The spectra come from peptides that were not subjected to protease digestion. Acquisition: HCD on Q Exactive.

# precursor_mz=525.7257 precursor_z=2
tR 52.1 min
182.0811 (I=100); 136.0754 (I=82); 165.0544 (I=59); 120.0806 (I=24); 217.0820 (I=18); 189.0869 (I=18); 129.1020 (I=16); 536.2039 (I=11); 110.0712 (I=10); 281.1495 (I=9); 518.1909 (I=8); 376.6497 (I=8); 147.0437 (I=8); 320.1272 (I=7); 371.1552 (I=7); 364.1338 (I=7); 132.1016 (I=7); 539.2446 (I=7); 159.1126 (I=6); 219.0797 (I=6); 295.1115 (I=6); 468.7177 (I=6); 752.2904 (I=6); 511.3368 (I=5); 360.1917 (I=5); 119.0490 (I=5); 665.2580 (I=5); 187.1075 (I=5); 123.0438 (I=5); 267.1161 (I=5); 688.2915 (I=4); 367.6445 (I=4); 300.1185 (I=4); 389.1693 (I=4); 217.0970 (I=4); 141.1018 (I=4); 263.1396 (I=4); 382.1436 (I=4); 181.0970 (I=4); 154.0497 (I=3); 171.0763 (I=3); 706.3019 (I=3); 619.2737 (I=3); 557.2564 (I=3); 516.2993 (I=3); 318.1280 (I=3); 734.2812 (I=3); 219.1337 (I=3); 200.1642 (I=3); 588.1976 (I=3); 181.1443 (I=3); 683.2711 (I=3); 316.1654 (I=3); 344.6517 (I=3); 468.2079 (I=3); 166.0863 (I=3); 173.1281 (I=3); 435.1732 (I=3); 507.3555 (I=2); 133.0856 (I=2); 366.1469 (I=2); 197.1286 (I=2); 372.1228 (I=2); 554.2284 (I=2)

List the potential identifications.
#1 SETAM(ox)FSVY [99%]

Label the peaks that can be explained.
F immonium at 120.0806; Y immonium at 136.0754; int. SV-CO at 159.1126; y1 at 182.0811; int. SV at 187.1075; a2 at 189.0869; b2 at 217.0820; int. AM(ox) at 219.0797; y2-H2O at 263.1396; int. M(ox)F-CO at 267.1161; y2 at 281.1495; int. M(ox)F at 295.1115; b3-H2O at 300.1185; b3 at 318.1280; int. TAM(ox) at 320.1272; int. M(ox)FS-H2O at 364.1338; int. AM(ox)F at 366.1469; b4-H2O at 371.1552; int. M(ox)FS at 382.1436; b4 at 389.1693; b5-H2O at 518.1909; b5 at 536.2039; b6-CH4SO at 619.2737; b6-H2O at 665.2580; b6 at 683.2711; b7-CH4SO at 706.3019; b7-H2O at 752.2904

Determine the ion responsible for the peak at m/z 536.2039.
m/z 536.2039 is assigned as b5, that is, the first 5 residues (SETAM), charge 1+.

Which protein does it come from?
Protein phosphatase 1G (PPM1G, O15355), residues 51 to 59.